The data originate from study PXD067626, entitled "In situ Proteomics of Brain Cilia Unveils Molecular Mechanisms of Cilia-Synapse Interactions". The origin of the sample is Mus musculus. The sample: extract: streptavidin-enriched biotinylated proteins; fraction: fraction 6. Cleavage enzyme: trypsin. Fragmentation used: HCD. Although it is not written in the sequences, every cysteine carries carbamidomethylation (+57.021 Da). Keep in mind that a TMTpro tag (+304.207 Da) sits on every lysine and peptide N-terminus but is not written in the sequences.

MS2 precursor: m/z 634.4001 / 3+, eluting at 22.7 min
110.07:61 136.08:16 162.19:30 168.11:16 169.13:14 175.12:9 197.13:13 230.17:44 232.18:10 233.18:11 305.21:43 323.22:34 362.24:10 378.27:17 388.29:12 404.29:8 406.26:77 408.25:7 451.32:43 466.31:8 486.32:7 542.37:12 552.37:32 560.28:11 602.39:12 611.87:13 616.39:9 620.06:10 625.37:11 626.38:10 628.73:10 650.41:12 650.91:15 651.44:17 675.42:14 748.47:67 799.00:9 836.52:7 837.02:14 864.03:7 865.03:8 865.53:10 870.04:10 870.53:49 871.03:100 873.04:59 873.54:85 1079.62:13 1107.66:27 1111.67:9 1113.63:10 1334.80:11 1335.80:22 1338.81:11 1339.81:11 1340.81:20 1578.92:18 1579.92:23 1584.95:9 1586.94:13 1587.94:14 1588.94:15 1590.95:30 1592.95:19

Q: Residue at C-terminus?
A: Lysine (K).

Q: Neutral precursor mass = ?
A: From (m/z − 1.00728) × 3 we get 1900.178 Da.

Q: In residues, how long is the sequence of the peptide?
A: Residue count: 9.

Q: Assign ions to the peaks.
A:
  451.32 y_1 +K
  552.37 y_2 +T
  651.44 y_3 +V
  542.37 y_4^2 +K
  650.41 y_6^2 +SE
  748.47 y_8^2 +PV
  406.26 b_1 +T
  602.39 b_3 +PV
  675.42 b_7^2
  378.27 a_1
  305.21 whole tag
  650.91 y_6^2+i

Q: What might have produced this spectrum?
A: TPVSEKVTK (0.99)